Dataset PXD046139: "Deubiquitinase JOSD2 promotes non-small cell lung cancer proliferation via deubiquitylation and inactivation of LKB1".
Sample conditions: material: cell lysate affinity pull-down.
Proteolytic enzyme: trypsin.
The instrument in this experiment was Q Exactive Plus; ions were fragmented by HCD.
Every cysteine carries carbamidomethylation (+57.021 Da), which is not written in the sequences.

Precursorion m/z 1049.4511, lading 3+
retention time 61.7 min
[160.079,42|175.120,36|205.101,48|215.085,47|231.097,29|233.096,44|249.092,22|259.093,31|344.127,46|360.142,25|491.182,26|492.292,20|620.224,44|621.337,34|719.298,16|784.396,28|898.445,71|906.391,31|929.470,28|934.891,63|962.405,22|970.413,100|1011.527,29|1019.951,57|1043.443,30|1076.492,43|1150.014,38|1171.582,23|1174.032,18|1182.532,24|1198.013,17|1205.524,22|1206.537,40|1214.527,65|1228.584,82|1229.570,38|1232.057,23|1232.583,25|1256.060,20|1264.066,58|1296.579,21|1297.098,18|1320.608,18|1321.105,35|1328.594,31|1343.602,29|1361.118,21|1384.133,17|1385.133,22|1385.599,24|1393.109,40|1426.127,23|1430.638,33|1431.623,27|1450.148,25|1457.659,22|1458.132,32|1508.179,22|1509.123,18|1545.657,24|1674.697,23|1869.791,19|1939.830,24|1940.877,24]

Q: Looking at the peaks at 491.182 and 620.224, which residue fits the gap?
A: The gap is 129.042, which matches glutamate (E), residue mass 129.043.

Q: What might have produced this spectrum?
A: MTEEEVEM(ox)LVAGHEDSN(deam)GCINYEAFVR
ID confidence: 0.98
Also possible: nothing close

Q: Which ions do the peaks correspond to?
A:
175.120 y1
205.101 a2
215.085 b2-H2O
231.097 internal TE
233.096 b2
259.093 internal EE
344.127 b3-H2O
360.142 internal TEE
491.182 b4
492.292 y4
620.224 b5
621.337 y5
719.298 b6
784.396 y6
898.445 y7
906.391 y15++
934.891 y16++
970.413 y17++
1011.527 y8
1019.951 y18++
1043.443 prec-H2O+++
1076.492 y19++
1150.014 y20++
1182.532 y21-CH4SO++
1205.524 y21-H2O++
1214.527 y21++
1228.584 y10
1264.066 y22++
1328.594 y23++
1343.602 y11
1361.118 y24-CH4SO++
1393.109 y24++
1430.638 y12
1508.179 y26++
1545.657 y13
1674.697 y14
1939.830 y17

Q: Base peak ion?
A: It is y17++ at m/z 970.413: the last 17 residues (AGHEDSNGCINYEAFVR), charge 2+.

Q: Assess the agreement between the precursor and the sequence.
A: The computed m/z is 1049.4511; the error is therefore 0.0 ppm.

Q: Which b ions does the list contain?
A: b2, b4, b5 and b6.

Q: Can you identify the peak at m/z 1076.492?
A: m/z 1076.492 is assigned as y19++, that is, the last 19 residues (LVAGHEDSNGCINYEAFVR), charge 2+.